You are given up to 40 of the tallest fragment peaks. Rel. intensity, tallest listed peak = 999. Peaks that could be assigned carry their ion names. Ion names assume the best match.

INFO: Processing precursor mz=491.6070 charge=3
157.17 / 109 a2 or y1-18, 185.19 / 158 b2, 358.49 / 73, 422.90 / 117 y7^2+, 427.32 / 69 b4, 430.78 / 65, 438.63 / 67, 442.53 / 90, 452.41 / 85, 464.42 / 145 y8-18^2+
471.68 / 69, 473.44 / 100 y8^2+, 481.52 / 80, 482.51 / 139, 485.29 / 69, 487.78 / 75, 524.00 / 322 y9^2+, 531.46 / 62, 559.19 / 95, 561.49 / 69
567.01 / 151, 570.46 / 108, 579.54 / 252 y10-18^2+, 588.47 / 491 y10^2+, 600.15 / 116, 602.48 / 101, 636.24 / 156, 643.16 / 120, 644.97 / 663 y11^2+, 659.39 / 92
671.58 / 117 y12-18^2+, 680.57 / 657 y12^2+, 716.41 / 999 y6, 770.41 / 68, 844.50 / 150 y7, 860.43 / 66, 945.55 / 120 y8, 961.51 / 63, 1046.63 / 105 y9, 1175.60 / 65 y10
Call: IAIETTKPTNTQR
Est. probability: 0.99
Competing matches: nothing close
Mods: none | Monoisotopic mass: 1471.7995 Da | Mass error: -0.2 ppm | Explained intensity: 69% | Bond coverage: 7 of 12 | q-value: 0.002 | Observed mass: 1471.799 Da

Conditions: The sample: run type: fraction series; organism: Candidatus Nanohaloarchaeum antarcticus with Halorubrum lacusprofundi (enrichment co-culture); material: cells (whole cell protein extract); extract: SDS-PAGE gel slice, in-gel trypsin digest; fraction: gel slice 52-95 kDa. Proteins were proteolysed with trypsin. The instrument was Orbitrap Fusion Lumos. Fragment m/z values are accurate only to about 0.5.